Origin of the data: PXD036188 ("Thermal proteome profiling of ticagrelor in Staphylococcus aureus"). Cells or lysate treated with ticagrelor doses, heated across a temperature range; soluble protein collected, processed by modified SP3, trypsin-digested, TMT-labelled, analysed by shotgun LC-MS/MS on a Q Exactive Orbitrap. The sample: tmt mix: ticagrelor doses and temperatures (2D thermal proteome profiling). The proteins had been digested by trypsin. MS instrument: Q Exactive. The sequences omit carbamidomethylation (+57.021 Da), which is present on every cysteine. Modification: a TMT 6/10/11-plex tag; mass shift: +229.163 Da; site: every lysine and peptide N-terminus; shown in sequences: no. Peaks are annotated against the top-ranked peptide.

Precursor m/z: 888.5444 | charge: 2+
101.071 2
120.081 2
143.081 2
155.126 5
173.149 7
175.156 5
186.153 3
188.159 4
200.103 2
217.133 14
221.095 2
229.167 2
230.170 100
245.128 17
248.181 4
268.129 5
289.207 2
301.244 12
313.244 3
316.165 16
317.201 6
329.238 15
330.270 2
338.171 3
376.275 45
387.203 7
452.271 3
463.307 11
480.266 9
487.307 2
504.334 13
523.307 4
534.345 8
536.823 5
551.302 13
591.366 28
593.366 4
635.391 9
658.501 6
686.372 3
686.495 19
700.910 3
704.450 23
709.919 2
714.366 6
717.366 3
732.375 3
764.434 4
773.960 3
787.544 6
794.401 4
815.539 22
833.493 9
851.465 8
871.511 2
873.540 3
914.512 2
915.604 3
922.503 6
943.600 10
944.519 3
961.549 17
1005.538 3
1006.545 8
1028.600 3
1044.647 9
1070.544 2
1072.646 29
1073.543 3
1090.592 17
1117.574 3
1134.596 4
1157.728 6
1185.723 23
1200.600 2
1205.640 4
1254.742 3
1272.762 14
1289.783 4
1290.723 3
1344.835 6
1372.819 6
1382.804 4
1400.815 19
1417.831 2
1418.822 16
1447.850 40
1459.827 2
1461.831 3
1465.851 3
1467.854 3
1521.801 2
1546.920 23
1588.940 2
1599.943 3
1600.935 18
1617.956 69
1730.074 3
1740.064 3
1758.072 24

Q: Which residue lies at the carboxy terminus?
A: Lysine (K).

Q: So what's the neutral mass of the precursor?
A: It is 1775.074 Da, since (m/z − 1.00728) × 2 gives that value.

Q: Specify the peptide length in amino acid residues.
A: Peptide length = 9 residues.

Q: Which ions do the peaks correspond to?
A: [(376.28, "y1 +K"), (504.33, "y2 +Q"), (591.37, "y3 +S"), (704.45, "y4 +L"), (833.49, "y5 +E"), (961.55, "y6 +Q"), (1090.59, "y7 +E"), (1447.85, "y8 +K"), (329.24, "b1 +V"), (686.50, "b2 +K"), (815.54, "b3 +E"), (943.60, "b4 +Q"), (1072.65, "b5 +E"), (536.82, "b5 2+"), (1185.72, "b6 +L"), (593.37, "b6 2+"), (1272.76, "b7 +S"), (1400.82, "b8 +Q"), (700.91, "b8 2+"), (487.31, "y2-NH3"), (944.52, "y6-NH3"), (1254.74, "b7-H2O"), (1382.80, "b8-H2O"), (301.24, "a1"), (658.50, "a2"), (787.54, "a3"), (915.60, "a4"), (1044.65, "a5"), (1157.73, "a6"), (1372.82, "a8"), (101.07, "Imm-Q"), (230.17, "cleaved tag")]

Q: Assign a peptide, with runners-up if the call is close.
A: VKEQELSQK
Confidence: near certain
Runners-up: none

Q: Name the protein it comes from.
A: Maebl (CNH36_09280, A0AAU8X150), residues 59 to 67 (shared; other genes: 23).

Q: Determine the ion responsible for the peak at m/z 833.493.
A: The ion observed at m/z 833.493 is y5. It represents the last 5 residues (ELSQK), charge 1+.

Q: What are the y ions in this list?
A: y1, y2, y3, y4, y5, y6, y7 and y8.

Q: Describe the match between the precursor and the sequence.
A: Theory gives m/z 888.5453; the error is then -1.1 ppm.